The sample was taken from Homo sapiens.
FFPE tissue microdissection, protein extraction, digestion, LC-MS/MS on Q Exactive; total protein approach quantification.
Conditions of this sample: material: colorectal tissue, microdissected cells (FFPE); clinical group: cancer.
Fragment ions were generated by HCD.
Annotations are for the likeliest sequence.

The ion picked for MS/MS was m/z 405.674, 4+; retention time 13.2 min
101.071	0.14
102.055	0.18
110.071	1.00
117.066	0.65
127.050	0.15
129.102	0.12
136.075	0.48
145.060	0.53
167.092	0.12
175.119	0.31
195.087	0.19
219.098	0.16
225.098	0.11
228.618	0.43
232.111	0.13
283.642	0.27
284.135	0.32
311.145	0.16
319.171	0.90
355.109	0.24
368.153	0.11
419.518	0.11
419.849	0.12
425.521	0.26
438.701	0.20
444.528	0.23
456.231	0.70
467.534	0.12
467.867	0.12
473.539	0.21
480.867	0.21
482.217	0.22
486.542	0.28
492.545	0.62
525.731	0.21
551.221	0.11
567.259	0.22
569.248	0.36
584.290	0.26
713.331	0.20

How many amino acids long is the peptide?
Peptide length = 16 residues.

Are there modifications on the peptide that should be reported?
Modifications to report: none.

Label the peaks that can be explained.
imm. H = 110.071, y3 = 319.171, y4 = 456.231, a2 = 117.066, y14^3 = 492.545, b2 = 145.060, imm. Y = 136.075, y4^2 = 228.618, y10^2 = 569.248, y5-17^2 = 284.135, y1 = 175.119, y5-18^2 = 283.642, y5 = 584.290, y11^3 = 425.521, y12^3 = 444.528, y5-17 = 567.259, y8^2 = 482.217, y13^3 = 473.539, y9^2 = 525.731, y6 = 713.331, y7^2 = 438.701, int(GH) = 195.087, imm. E = 102.055, b2-18 = 127.050, imm. Q = 101.071, int(GH-28) = 167.092, int(HS) = 225.098

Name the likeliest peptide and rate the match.
GSGSGHSSSYEQHGSR 99%

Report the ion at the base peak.
Peak m/z 110.071 -> imm. H: the immonium ion of histidine.

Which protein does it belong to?
Hornerin (HRNR, Q86YZ3), residues 948 to 963.